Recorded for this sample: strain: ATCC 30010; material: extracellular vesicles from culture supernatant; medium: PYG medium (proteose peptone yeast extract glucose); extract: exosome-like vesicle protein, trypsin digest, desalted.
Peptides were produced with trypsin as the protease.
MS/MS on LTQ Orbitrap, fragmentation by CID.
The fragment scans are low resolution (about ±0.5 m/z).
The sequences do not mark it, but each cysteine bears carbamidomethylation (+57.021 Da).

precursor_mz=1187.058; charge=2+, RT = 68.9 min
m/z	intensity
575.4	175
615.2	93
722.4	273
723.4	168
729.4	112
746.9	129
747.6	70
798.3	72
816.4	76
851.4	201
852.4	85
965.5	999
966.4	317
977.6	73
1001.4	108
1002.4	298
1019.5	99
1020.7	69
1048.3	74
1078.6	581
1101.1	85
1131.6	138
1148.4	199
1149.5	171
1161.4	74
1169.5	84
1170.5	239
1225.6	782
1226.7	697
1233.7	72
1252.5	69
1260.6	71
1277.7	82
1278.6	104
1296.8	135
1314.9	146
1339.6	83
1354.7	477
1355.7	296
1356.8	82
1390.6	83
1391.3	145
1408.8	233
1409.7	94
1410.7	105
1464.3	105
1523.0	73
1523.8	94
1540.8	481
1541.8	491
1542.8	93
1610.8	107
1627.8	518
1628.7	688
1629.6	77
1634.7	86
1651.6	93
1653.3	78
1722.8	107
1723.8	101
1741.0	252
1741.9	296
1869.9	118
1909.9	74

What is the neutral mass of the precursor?
Mass (neutral) 2372.101 Da, computed as (m/z − 1.00728) × 2.

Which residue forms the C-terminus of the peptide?
Arginine, written R.

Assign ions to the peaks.
m/z 575.4: y5
m/z 722.4: y6
m/z 851.4: y7
m/z 965.5: y8
m/z 1078.6: y9
m/z 1225.6: y10
m/z 1354.7: y11
m/z 1540.8: y12
m/z 1627.8: y13
m/z 1741.0: y14
m/z 1101.1: y18²⁺
m/z 1019.5: b9
m/z 1148.4: b10
m/z 1408.8: b12
m/z 1523.8: y12-NH3
m/z 1610.8: y13-NH3
m/z 1722.8: y14-H2O
m/z 615.2: b6-H2O
m/z 729.4: b7-NH3
m/z 816.4: b8-NH3
m/z 1001.4: b9-H2O
m/z 1002.4: b9-NH3
m/z 1131.6: b10-NH3
m/z 1277.7: b11-H2O
m/z 1278.6: b11-NH3
m/z 1634.7: b14-NH3
m/z 723.4: y6+i
m/z 852.4: y7+i
m/z 966.4: y8+i
m/z 1020.7: b9+i
m/z 1149.5: b10+i
m/z 1226.7: y10+i
m/z 1355.7: y11+i
m/z 1409.7: b12+i
m/z 1541.8: y12+i
m/z 1723.8: y14-H2O+i
m/z 1741.9: y14+i

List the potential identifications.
{"ATNAFQLSWEFLNEFDDVAR": "99%"}

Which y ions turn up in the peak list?
y5, y6, y7, y8, y9, y10, y11, y12, y13, y14 and y18.